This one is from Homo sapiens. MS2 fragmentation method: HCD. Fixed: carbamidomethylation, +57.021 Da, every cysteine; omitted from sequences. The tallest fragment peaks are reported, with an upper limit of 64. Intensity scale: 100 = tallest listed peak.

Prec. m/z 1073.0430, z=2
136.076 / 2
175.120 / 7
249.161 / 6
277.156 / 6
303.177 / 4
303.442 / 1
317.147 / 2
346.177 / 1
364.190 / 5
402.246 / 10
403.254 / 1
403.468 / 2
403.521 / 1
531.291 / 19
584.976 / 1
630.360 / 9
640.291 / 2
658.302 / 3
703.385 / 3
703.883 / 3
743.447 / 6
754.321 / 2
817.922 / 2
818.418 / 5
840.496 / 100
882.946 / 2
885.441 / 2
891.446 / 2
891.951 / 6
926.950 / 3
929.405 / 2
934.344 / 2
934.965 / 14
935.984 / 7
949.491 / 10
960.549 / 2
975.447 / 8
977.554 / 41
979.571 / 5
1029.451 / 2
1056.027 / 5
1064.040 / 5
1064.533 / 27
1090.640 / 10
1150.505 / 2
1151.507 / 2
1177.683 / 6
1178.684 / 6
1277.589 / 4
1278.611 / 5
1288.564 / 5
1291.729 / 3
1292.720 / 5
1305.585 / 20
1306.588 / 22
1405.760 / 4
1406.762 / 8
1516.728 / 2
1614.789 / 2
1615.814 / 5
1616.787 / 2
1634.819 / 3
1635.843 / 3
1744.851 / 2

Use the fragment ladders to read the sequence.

The precursor sits at m/z 1073.0430 with charge 2+, so the neutral mass is 2144.071 Da.

Reading the y ions from the C-terminus, with water plus a proton (19.018) as the start:
y1 175.120: +156.102 = R
y2 303.177: +128.057 = Q
y3 402.246: +99.069 = V
y4 531.291: +129.045 = E
y5 630.360: +99.069 = V
y6 743.447: +113.087 = L/I
y7 840.496: +97.049 = P
y8 977.554: +137.058 = H
y9 1090.640: +113.086 = L/I
y10 1177.683: +87.043 = S
y11 1291.729: +114.046 = N
y12 1405.760: +114.031 = N
y14 1634.819: +229.059 = a gap consistent with D + N
The gap from the last y ion to the whole peptide (MH+) is 510.26, which corresponds to a stretch that the mass alone does not identify

b ladder, read from the N-terminal end, beginning with a proton (1.007):
b2 277.156: +276.149 = a gap consistent with L/I + Y
b3 364.190: +87.034 = S
b? 1305.585: +941.395 = a stretch that the mass alone does not identify
b? 1614.789: +309.204 = a stretch that the mass alone does not identify

From b 364.190, y 1634.819 and the neutral mass: 147.08 = F

Together the steps give {276.149}SF{229.059}NNSLHPLVEVQR, with each open stretch written as its mass. Mass does not tell L from I, so L stands for either.

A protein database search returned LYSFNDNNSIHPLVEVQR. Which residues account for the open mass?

The gap of 276.149 is LY, calculated 276.147.
The gap of 229.059 is ND, calculated 229.070.
Whole peptide: calculated 2144.065 Da, measured 2144.071.

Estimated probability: 0.99
Annotated peaks:
136.076  Imm-Y
175.120  y1
249.161  a2
277.156  b2
303.177  y2
346.177  b3-H2O
364.190  b3
402.246  y3
531.291  y4
630.360  y5
703.385  y12²⁺
703.883  y12²⁺ 13C
743.447  y6
817.922  y14²⁺
840.496  y7
882.946  y15-NH3²⁺
891.446  y15²⁺
934.965  y16²⁺
977.554  y8
1064.040  precursor-H2O²⁺
1064.533  precursor-NH3²⁺
1090.640  y9
1150.505  b10-H2O
1151.507  b10-NH3
1177.683  y10
1178.684  y10 13C
1277.589  a11
1288.564  b11-NH3
1291.729  y11
1305.585  b11
1306.588  b11 13C
1405.760  y12
1614.789  b14
1616.787  y14-H2O
1634.819  y14